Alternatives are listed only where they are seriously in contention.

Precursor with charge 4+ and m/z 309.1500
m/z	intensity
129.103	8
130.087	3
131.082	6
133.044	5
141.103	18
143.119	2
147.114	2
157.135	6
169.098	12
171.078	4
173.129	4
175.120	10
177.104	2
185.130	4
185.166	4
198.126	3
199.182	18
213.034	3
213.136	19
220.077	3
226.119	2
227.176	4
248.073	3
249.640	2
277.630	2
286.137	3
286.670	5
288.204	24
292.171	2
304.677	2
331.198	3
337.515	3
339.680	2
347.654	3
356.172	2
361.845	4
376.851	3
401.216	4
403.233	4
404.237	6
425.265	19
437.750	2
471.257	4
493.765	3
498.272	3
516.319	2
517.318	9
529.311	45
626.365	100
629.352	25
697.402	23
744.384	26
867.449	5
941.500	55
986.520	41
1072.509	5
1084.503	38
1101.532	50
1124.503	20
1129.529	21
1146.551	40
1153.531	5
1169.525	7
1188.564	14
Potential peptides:
1. SC[Carbamidomethyl]GK[Carbamidomethyl]DGFHIR - more likely than not, 70%
2. another sequence or form - less likely, 30%
Observed mass: 1232.571 Da
Fragment ions:
133.044: immonium C(cam)
175.120: y1
213.136: y3++
220.077: a2
248.073: b2
286.670: y4++
288.204: y2
425.265: y3
493.765: y8++
629.352: y5
744.384: y6
986.520: y8
1129.529: y9-NH3
1146.551: y9

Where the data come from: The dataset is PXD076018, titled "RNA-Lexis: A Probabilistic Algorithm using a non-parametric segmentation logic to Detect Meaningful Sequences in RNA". Taxonomy: Homo sapiens. Proteolysis: trypsin. MS used: Orbitrap Exploris 480. Peaks come from MaxQuant's processed lists, in which most multiply charged fragments are given as 1+.